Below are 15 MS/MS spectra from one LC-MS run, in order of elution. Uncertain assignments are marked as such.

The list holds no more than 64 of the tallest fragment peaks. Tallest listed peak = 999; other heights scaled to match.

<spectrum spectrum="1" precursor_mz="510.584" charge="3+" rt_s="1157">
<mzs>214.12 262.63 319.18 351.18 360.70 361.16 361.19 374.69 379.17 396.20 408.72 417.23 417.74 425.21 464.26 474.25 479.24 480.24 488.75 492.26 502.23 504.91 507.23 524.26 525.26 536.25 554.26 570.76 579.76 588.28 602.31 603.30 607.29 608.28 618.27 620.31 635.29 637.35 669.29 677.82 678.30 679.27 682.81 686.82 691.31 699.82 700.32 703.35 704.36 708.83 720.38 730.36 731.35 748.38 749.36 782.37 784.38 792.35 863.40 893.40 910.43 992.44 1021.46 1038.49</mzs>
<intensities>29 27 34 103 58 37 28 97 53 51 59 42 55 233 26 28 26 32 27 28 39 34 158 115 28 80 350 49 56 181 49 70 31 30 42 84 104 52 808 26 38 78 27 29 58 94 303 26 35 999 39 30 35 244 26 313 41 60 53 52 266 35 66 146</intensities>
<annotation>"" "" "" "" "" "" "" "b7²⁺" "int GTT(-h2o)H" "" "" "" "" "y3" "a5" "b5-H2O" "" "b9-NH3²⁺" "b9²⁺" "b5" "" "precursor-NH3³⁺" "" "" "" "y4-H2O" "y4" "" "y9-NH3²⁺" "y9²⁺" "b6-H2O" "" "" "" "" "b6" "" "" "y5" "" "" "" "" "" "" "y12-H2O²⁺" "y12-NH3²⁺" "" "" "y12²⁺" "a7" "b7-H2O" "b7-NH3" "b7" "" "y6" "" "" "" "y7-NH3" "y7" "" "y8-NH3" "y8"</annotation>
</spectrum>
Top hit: LGTT(-h2o)HQQIDEYSR
How sure: weak
Close rivals: LGT(-h2o)THQQIDEYSR (weak)
Too few site-determining ions to place the modification firmly.
Neutral mass: 1528.730 Da

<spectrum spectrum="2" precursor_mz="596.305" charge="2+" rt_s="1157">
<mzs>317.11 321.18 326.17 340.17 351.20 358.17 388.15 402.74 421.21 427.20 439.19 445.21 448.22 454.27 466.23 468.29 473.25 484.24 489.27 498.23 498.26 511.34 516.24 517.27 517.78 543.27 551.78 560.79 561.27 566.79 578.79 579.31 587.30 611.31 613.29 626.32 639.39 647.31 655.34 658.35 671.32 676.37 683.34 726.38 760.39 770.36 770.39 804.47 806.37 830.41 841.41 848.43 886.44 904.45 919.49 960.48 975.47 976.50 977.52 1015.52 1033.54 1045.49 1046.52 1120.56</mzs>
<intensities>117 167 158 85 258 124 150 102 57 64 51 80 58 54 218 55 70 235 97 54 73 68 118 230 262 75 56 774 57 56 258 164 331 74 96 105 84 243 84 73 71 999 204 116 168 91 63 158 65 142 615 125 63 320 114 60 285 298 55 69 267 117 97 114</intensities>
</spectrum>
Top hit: none found
Neutral mass: 1190.595 Da

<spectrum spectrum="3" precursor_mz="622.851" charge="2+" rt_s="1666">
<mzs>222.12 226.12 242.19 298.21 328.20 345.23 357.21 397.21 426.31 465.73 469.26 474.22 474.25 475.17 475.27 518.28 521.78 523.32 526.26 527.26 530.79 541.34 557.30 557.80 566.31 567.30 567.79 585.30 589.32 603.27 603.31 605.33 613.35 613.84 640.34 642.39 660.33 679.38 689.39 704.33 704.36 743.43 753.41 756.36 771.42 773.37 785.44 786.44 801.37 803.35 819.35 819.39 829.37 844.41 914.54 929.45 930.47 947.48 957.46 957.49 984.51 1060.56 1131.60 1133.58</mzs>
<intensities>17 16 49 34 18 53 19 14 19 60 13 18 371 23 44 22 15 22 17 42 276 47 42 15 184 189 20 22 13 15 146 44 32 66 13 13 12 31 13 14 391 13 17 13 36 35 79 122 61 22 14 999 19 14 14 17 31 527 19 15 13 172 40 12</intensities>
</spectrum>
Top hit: not identified
Neutral mass: 1243.687 Da

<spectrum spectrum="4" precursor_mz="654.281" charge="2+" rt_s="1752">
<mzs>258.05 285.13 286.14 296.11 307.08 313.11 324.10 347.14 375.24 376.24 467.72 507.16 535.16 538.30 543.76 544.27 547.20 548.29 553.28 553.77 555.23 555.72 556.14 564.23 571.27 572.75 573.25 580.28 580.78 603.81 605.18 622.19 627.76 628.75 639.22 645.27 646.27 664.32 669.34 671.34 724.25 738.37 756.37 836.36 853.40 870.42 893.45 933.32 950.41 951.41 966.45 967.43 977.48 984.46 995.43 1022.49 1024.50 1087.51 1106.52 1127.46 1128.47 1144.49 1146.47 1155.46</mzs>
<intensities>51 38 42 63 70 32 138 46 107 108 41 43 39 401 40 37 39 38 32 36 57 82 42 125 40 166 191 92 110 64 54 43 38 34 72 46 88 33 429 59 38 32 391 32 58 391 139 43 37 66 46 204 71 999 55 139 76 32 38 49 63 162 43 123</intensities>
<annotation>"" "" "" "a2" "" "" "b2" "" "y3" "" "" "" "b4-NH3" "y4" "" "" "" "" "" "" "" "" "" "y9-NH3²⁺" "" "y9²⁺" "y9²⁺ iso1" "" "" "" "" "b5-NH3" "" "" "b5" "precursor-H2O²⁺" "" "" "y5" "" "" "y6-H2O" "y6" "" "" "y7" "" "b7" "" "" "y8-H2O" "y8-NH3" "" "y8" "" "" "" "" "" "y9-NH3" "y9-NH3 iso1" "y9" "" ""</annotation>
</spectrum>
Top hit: YC(cam)NNSMYSVR(me)
How sure: strong
Close rivals: none close
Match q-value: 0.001
Neutral mass: 1306.547 Da

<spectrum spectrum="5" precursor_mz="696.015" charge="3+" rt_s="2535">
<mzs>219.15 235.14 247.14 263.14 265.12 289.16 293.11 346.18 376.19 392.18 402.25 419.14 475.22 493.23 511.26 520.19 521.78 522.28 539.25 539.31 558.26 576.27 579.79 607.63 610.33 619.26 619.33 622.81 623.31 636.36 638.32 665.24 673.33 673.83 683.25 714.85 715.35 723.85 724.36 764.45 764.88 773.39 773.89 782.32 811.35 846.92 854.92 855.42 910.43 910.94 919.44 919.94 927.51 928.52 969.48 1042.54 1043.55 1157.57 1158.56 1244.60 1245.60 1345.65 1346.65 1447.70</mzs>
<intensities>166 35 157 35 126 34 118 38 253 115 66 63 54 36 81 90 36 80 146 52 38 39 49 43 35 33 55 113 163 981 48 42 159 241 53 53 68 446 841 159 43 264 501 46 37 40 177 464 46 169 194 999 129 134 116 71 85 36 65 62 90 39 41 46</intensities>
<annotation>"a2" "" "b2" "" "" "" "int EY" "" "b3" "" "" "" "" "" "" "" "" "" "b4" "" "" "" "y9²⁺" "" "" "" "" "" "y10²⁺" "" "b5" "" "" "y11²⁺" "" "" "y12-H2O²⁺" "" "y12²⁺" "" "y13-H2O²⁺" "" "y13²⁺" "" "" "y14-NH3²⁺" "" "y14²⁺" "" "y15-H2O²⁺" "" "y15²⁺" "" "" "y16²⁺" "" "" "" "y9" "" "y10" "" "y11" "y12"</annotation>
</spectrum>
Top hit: FVEYVTTSEDYKPHLTR isolated at M+1
How sure: strong
Close rivals: none close
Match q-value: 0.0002
Neutral mass: 2085.023 Da (M+1 peak)

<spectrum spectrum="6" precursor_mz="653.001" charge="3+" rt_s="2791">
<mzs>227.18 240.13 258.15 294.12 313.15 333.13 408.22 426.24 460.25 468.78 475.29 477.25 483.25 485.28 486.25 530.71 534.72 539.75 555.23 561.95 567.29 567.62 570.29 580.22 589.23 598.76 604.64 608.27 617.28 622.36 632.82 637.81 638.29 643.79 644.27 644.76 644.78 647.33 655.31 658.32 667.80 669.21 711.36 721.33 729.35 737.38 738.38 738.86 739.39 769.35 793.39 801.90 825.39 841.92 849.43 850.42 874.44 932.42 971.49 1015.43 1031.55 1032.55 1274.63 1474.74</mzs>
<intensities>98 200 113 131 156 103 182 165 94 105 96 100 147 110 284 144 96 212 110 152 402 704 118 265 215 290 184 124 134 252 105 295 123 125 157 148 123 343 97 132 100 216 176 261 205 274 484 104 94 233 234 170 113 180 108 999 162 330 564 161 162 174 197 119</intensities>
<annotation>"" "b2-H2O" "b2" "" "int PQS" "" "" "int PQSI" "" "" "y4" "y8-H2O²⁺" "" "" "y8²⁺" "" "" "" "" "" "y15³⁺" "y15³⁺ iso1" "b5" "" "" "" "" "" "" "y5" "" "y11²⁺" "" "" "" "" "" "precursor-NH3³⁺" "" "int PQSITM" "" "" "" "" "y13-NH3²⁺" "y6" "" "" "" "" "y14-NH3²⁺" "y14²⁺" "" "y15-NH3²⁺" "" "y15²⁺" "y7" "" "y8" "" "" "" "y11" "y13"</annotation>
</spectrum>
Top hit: EKPQSITMAPHDFTNIK
How sure: very strong
Close rivals: none close
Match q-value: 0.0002
Neutral mass: 1955.981 Da

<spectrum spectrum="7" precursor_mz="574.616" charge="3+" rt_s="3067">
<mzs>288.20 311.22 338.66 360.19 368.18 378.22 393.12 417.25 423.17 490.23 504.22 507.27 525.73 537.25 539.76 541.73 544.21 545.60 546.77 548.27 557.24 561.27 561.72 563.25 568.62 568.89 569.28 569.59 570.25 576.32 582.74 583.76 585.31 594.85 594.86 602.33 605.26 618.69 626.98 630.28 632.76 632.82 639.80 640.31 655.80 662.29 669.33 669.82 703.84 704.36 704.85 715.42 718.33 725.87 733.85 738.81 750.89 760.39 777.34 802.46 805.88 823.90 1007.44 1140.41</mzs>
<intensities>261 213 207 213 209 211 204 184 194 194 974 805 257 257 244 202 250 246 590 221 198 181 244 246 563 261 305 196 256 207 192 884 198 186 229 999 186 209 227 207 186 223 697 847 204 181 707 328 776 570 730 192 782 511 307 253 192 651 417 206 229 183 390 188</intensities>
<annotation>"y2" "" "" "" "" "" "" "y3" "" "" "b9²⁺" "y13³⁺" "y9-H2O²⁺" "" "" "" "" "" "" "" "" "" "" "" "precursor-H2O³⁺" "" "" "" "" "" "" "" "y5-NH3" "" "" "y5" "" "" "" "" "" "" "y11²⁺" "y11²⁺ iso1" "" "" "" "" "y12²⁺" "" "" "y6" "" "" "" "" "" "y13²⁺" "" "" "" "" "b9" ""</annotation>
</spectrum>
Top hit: SDLKLPEGELGQEIR + a calcium ion in place of two protons (+37.947 Da) (site open)
How sure: strong
Close rivals: none close
Neutral mass: 1720.826 Da

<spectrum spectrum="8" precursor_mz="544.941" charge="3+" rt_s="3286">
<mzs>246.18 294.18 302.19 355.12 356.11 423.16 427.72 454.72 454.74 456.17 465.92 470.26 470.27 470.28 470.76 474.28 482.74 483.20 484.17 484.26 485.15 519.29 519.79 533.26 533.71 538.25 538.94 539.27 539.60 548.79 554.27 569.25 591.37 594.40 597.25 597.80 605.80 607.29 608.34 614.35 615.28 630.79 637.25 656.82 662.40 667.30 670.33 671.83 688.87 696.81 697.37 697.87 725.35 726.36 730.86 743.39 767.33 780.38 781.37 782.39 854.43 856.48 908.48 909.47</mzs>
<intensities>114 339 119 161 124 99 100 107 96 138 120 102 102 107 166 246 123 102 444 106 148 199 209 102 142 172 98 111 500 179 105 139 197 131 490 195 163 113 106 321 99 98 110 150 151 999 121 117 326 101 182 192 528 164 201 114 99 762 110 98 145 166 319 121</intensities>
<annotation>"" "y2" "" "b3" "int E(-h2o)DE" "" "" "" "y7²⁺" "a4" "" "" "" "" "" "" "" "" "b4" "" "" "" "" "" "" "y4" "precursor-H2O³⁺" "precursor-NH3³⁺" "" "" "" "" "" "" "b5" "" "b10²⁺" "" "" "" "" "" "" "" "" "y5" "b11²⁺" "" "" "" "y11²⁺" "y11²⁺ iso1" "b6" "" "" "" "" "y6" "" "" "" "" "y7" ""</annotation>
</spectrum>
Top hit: QE(-h2o)DELKKLEDEFK
How sure: moderate
Close rivals: QEDE(-h2o)LKKLEDEFK (very weak); QED(-h2o)ELKKLEDEFK (very weak)
Too few site-determining ions to place the modification firmly.
Neutral mass: 1631.801 Da

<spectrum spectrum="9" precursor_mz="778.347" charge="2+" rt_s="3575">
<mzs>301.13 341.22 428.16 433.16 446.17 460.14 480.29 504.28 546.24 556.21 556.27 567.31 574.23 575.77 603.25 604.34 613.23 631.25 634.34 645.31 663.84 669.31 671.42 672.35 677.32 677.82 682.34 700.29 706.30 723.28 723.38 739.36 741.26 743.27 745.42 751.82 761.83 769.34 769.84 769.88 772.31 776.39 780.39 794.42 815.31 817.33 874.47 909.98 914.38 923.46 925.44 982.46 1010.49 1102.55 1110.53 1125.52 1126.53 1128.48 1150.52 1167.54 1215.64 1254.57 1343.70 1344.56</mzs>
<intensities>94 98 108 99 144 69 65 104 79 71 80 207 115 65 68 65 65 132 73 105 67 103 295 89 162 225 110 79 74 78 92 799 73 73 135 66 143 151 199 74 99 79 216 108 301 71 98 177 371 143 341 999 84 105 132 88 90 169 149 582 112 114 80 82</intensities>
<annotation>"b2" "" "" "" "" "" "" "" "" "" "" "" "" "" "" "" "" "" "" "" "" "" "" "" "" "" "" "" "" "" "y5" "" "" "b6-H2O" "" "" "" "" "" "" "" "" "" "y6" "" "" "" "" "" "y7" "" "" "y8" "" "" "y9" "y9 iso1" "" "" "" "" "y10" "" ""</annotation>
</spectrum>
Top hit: NWEDSEANLYWK isolated at M+1
How sure: strong
Close rivals: none close
Neutral mass: 1554.679 Da (M+1 peak)

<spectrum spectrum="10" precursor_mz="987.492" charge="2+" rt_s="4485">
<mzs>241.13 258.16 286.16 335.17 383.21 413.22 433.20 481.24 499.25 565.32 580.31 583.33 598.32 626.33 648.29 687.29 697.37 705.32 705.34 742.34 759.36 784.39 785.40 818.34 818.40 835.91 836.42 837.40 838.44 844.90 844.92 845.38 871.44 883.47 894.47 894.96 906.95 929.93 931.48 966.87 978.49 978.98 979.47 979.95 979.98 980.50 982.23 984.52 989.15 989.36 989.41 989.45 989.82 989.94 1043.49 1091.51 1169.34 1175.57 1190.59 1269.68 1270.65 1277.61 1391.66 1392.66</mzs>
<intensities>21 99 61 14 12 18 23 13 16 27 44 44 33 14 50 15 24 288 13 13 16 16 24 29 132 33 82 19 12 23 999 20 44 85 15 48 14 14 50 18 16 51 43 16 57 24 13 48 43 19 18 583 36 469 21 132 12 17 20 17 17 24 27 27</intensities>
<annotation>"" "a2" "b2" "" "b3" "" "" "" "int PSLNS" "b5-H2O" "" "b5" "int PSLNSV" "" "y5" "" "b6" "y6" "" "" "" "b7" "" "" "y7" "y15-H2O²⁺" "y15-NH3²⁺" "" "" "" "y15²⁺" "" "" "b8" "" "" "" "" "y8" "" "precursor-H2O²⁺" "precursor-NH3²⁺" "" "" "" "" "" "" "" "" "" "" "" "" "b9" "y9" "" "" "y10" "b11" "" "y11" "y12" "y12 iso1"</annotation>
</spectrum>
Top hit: WVPSLNSVC(cam)LIGSAE(cam)ER
How sure: very weak
Close rivals: WVPSLNSVC(cam)LIGSAEE(cam)R (very weak)
Too few site-determining ions to place the modification firmly.
Neutral mass: 1972.969 Da

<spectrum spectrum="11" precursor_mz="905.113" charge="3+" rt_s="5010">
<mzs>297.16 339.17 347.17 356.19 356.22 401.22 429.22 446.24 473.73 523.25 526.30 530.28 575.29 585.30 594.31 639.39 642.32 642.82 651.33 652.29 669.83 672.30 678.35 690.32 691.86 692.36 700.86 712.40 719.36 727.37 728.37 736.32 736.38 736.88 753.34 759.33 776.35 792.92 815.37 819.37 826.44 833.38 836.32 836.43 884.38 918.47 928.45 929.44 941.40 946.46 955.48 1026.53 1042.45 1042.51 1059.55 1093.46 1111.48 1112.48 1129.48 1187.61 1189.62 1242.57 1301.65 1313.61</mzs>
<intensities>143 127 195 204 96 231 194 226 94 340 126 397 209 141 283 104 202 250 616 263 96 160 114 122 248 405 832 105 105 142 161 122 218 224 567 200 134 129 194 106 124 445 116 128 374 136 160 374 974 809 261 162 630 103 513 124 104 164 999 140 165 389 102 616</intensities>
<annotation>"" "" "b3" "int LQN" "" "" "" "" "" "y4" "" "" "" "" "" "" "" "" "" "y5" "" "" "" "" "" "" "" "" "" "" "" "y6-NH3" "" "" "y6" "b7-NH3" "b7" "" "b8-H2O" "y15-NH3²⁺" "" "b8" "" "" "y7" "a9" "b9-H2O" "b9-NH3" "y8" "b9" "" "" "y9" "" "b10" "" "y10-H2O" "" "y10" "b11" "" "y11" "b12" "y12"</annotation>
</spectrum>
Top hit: QFAAE(me)NTGILQNVAISTGMTENDFK
How sure: strong
Close rivals: none close
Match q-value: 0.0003
Neutral mass: 2712.317 Da

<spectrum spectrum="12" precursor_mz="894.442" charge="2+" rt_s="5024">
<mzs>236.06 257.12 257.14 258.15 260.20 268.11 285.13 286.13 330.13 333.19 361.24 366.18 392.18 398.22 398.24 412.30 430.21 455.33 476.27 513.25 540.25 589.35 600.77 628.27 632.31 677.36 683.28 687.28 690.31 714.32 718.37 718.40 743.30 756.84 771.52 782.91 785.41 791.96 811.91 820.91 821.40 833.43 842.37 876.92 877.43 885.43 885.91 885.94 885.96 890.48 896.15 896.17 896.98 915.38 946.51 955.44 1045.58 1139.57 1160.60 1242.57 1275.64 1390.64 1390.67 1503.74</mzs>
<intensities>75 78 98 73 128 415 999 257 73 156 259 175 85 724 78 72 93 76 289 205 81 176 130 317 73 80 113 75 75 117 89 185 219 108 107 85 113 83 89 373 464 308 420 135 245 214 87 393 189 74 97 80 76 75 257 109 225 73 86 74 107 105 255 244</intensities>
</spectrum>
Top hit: none found
Neutral mass: 1786.869 Da

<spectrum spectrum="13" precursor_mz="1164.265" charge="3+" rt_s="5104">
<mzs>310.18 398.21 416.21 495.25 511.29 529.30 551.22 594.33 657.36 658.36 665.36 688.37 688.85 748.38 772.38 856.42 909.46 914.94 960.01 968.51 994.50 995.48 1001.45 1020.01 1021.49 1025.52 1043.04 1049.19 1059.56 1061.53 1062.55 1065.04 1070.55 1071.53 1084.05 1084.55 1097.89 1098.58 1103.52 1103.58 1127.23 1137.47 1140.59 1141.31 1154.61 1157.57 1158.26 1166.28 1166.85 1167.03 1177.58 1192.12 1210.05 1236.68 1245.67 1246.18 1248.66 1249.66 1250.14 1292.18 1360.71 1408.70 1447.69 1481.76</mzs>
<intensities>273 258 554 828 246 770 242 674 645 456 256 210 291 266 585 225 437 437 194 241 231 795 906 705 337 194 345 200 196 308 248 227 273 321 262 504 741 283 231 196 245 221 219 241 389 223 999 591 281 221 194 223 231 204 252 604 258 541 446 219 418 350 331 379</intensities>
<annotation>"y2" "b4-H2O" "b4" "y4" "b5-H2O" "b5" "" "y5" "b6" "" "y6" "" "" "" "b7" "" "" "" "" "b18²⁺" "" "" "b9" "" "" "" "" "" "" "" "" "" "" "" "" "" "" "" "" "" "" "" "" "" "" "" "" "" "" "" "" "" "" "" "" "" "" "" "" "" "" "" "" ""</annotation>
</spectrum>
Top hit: LSQSLQDNDPLLKPIGDTFATVGLSDPAVNAYK isolated at M+3
How sure: strong
Close rivals: none close
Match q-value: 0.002
Source protein: Anaphase-promoting complex subunit 4 WD40 domain-containing protein (XAT740_LOCUS16892, A0A814M4D6)
Neutral mass: 3489.773 Da (M+3 peak)

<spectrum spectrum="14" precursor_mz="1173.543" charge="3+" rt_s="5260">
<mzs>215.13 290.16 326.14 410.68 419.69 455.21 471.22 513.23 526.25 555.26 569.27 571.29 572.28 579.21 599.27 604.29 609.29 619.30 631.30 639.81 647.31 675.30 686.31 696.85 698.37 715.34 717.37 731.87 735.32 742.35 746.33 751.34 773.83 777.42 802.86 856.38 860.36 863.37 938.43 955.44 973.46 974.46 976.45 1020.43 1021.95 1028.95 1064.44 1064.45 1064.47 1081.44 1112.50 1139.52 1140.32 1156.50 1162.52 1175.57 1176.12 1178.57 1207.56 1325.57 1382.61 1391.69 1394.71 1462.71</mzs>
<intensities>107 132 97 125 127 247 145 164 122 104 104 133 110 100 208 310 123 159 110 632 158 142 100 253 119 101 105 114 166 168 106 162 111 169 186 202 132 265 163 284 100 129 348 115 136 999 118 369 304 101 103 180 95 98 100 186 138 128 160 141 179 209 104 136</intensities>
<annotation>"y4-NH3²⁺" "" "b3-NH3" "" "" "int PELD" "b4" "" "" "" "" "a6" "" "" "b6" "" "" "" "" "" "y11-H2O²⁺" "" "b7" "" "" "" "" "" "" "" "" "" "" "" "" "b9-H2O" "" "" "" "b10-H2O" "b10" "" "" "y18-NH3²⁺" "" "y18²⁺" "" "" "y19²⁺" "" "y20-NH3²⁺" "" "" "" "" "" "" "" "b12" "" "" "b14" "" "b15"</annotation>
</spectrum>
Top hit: NVEQGASTSVYAALAPELDN(-nh3)HGGEYLENC(cam)AISR
How sure: very weak
Close rivals: NVEQGASTSVYAALAPELDNHGGEYLEN(-nh3)C(cam)AISR (very weak)
Too few site-determining ions to place the modification firmly.
Neutral mass: 3517.607 Da

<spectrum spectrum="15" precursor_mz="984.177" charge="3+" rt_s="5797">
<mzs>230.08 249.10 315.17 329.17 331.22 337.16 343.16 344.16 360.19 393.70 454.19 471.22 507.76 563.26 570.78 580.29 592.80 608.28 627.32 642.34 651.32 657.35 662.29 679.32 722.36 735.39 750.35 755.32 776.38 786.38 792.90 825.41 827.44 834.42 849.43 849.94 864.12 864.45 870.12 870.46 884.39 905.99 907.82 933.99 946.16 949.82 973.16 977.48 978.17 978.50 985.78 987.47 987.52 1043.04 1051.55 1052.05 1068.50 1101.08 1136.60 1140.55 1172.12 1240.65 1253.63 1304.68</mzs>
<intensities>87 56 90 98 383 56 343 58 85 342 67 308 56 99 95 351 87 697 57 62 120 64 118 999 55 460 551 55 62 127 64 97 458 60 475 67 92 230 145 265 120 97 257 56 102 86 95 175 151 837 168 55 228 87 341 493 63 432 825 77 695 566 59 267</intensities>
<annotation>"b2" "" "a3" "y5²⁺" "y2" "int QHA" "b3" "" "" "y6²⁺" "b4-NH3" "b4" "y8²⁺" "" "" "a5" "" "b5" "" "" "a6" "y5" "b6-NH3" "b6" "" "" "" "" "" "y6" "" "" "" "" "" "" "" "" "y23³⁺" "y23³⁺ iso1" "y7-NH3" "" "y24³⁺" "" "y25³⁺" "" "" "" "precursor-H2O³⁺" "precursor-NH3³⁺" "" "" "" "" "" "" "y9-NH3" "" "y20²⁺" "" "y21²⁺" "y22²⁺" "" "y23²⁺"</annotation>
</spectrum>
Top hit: NN(deam)IQHAGVQYVLDSVILALDENPDRR
How sure: weak
Close rivals: N(deam)NIQHAGVQYVLDSVILALDENPDRR (very weak)
Too few site-determining ions to place the modification firmly.
Neutral mass: 2949.509 Da

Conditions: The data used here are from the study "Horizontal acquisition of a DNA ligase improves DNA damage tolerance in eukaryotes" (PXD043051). Organism(s): Adineta vaga. Recorded for this sample: material: whole animal soluble protein extract. The proteins had been digested by trypsin. Note that the instrument was timsTOF Pro.